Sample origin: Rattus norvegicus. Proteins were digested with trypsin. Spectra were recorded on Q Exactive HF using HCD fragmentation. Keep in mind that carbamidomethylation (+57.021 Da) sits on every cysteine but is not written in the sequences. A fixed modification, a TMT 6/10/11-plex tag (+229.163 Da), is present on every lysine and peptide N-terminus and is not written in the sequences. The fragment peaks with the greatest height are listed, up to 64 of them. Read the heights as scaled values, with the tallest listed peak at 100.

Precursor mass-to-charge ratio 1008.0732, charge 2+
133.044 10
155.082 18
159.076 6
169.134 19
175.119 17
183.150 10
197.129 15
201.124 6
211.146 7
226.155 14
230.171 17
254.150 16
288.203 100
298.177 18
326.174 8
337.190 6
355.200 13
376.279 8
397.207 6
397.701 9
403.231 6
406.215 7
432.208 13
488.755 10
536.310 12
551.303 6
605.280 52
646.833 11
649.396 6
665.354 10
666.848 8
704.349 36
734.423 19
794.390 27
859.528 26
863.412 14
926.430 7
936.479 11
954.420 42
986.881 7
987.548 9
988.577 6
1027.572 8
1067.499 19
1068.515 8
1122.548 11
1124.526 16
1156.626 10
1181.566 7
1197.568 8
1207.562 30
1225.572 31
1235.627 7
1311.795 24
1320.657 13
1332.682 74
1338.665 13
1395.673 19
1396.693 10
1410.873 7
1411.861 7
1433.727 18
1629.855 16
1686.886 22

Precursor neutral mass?
The calculation (m/z − 1.00728) × 2 returns 2014.132 Da.

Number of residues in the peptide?
Peptide length = 13 residues.

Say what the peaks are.
133.044 is C(cam) immonium | 230.171 is tag ion | 376.279 is y1 | 536.310 is y2 | 605.280 is b3 | 649.396 is y3 | 704.349 is b4 | 859.528 is y5 | 988.577 is y6 | 1027.572 is b7 | 1156.626 is b8 | 1311.795 is y9 | 1410.873 is y10

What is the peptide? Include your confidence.
MEDVPLLEPLICK
Probability correct: 0.99
Likely co-fragmented peptide: SFSNECLGTIGPVTPLDASDFALDIR/3 at m/z 1008.85, with 175.119 is y1 | 288.203 is y2 | 403.231 is y3 | 551.303 is b3 | 665.354 is b4 | 734.423 is y6 | 794.390 is b5 | 936.479 is y8 | 954.420 is b6 | 1122.548 is y10 | 1124.526 is b8 | 1225.572 is b9 | 1235.627 is y11 | 1332.682 is y12 | 1338.665 is b10 | 1629.855 is y15 | 1686.886 is y16